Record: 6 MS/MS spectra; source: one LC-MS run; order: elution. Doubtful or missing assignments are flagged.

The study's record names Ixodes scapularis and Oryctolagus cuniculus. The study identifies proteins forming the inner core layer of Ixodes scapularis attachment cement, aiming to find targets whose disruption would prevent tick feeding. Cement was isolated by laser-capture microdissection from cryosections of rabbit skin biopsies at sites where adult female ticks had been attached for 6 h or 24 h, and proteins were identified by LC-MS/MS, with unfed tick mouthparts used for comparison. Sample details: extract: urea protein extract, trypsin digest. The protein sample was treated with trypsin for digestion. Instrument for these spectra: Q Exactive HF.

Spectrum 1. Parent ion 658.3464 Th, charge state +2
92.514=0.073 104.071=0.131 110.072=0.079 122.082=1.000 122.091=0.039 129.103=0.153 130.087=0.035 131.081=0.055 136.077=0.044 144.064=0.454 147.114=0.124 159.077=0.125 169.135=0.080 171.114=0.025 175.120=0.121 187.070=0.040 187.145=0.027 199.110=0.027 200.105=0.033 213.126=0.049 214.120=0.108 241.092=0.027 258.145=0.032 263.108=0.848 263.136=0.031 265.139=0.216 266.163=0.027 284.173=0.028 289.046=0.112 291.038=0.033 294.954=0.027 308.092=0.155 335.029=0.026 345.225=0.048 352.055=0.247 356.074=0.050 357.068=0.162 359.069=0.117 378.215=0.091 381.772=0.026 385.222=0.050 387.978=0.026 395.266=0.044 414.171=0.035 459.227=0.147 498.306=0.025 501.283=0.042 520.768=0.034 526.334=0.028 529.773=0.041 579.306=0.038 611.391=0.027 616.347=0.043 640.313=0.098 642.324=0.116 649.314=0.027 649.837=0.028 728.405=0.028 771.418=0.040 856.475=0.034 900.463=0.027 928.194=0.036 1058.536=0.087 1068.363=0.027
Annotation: y1 147.114, y2 284.173, y3 385.222, y4 498.306, y5 611.391, y6 771.418, y7 900.463, y9 1058.536, y9^2+ 529.773, y10^2+ 579.306, b2 159.077, b3 258.145, y1-H2O 129.103, y1-NH3 130.087, y2-H2O 266.163, y9-H2O^2+ 520.768, a2 131.081, Imm-H 110.072
Top hit: SAVGTEC[Carbamidomethyl]IITHK (highly likely)

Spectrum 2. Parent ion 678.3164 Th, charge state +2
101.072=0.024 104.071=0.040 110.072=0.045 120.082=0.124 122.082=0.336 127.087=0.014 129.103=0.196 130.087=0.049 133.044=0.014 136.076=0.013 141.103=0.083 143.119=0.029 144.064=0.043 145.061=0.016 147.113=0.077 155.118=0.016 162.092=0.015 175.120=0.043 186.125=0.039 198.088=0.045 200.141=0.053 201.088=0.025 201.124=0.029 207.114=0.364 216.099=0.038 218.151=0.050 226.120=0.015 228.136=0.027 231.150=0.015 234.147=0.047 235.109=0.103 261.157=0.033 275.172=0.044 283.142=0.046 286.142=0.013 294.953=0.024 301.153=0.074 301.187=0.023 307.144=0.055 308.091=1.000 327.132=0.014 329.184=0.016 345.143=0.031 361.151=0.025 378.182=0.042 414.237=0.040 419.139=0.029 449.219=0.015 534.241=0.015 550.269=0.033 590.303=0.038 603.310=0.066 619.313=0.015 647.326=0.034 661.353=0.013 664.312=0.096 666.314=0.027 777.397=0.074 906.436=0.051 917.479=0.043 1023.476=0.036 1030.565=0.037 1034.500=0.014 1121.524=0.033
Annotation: y1 147.113, y2 307.144, y3 378.182, y4 449.219, y5 550.269, y6 664.312, y7 777.397, y8 906.436, y10 1034.500, y11 1121.524, b2 235.109, y1-H2O 129.103, y1-NH3 130.087, b4-H2O 361.151, a2 207.114, internal-SGA-H2O 198.088, internal-SGA 216.099, internal-INT 329.184, internal-SGAE 345.143, Imm-F 120.082, Imm-C(cam) 133.044
Top hit: SFSGAEINTAAC[Carbamidomethyl]K (highly likely)

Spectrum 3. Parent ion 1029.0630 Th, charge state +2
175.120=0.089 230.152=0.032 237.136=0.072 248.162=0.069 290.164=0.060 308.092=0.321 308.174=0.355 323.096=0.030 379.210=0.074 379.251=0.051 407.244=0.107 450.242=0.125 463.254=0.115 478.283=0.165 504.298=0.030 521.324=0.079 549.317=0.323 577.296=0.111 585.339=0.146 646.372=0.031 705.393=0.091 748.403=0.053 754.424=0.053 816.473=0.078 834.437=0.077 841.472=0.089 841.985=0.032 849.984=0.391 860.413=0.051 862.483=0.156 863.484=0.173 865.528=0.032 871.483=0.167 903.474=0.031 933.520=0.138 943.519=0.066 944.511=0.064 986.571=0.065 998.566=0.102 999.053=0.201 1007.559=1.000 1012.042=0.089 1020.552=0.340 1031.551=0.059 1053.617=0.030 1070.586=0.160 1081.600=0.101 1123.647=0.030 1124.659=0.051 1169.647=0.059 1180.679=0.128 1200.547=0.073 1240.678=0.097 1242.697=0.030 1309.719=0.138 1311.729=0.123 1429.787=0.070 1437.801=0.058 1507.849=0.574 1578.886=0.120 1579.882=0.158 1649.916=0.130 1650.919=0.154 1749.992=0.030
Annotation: y2 248.162, y5 463.254, y6 577.296, y7 748.403, y16^2+ 871.483, b5 585.339, b10 1081.600, b11 1180.679, b12 1309.719, y2-H2O 230.152, y8-NH3 860.413, y16-H2O^2+ 862.483, a10 1053.617, precursor-NH3^2+ 1020.552
Top hit: SLDLRPTNALVEK[Carbamyl]NGGTTK (about even)

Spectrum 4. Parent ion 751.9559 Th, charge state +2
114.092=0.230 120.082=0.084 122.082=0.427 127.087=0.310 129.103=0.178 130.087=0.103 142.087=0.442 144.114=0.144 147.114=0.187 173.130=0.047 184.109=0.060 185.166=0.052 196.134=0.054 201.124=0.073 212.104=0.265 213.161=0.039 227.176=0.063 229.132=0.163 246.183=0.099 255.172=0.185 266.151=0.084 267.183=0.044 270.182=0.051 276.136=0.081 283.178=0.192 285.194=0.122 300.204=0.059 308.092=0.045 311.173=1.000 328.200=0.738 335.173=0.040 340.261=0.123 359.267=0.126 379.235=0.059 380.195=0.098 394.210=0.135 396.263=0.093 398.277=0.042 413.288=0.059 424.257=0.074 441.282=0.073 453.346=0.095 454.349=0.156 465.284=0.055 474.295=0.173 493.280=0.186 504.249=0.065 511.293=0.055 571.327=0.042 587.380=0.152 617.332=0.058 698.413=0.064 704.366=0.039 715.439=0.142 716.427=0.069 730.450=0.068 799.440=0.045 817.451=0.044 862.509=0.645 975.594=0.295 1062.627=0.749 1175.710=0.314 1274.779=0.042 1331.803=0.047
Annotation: y1 147.114, y2 246.183, y3 359.267, y4 474.295, y5 587.380, y6 715.439, y7 862.509, y8 975.594, y9 1062.627, y10 1175.710, y11 1274.779, y12 1331.803, b2 229.132, b3 328.200, b4 441.282, y1-H2O 129.103, y1-NH3 130.087, y6-NH3 698.413, b2-NH3 212.104, b3-NH3 311.173, b4-NH3 424.257, b5-NH3 511.293, a1 144.114, a3 300.204, a4 413.288, internal-LS-CO 173.130, internal-VL-CO 185.166, internal-LS 201.124, internal-VL 213.161, internal-GVL 270.182, internal-FQ 276.136, internal-FQLD 504.249, Imm-F 120.082
Top hit: K[Carbamyl]GVLSIFQLDLVK (highly likely)

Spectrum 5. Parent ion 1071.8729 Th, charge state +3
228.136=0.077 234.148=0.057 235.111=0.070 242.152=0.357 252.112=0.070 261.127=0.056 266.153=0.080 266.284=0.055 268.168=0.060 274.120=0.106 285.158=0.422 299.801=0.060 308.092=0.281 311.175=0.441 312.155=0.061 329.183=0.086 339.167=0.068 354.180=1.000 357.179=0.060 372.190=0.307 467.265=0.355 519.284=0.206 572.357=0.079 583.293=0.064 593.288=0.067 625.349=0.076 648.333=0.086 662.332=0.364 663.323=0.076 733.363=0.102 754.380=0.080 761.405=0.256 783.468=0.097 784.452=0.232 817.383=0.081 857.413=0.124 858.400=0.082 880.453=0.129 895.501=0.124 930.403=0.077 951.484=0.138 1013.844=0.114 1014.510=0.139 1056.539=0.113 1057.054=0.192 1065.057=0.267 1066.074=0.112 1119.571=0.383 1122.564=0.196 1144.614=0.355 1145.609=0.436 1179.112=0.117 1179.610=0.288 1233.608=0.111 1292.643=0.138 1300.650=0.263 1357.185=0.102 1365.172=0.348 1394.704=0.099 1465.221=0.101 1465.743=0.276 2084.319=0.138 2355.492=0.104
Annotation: y4 519.284, y5 648.333, y6 761.405, y16^2+ 951.484, y18^2+ 1065.057, y19^2+ 1122.564, y20^2+ 1179.112, y22^2+ 1300.650, y23^2+ 1365.172, y25^2+ 1465.221, b2 285.158, b3 372.190, b7 857.413, y18-NH3^2+ 1056.539, b3-H2O 354.180, b4-H2O 467.265, internal-QSI-H2O 311.175, internal-QSI 329.183, internal-IEN-H2O 339.167, internal-IEN 357.179, y20^2+ isotope 1179.610
Top hit: [Carbamyl]-IQSIENELDQVQEQLSQANNKLEEKDK (less likely)

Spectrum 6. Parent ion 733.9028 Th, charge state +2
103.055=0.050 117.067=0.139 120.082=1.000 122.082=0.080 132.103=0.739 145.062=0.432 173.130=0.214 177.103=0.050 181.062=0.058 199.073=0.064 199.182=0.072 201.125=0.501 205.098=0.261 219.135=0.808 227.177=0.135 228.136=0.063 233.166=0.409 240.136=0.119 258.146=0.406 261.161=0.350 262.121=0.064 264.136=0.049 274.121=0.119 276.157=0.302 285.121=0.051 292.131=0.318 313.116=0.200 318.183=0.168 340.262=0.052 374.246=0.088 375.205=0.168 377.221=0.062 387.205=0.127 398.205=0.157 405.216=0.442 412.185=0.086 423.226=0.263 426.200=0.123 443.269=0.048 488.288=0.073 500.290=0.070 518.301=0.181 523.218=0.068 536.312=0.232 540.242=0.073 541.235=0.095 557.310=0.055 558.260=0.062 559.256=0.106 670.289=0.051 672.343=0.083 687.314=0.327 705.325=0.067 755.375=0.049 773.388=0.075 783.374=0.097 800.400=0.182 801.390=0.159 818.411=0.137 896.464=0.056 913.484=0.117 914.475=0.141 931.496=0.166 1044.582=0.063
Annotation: y1 132.103, y2 219.135, y3 276.157, y4 423.226, y5 536.312, b6 558.260, b7 705.325, b8 818.411, b9 931.496, b10 1044.582, y2-H2O 201.125, y3-H2O 258.146, y4-H2O 405.216, y5-H2O 518.301, b2-H2O 199.073, b4-H2O 313.116, b5-H2O 426.200, b6-H2O 540.242, b6-NH3 541.235, b7-H2O 687.314, b8-H2O 800.400, b8-NH3 801.390, b9-H2O 913.484, b9-NH3 914.475, internal-SG-CO 117.067, internal-SG 145.062, internal-FG-CO 177.103, internal-LI-CO 199.182, internal-FG 205.098, internal-LI 227.177, internal-LN 228.136, internal-FL-CO 233.166, internal-FL 261.161, internal-NF 262.121, internal-FGS-H2O 274.121, internal-FGS 292.131, internal-LFG 318.183, internal-LIL 340.262, internal-FLI 374.246, internal-LNF 375.205, internal-LNFL 488.288, Imm-F 120.082
Top hit: ESGGLNFLILFGSL (almost certain)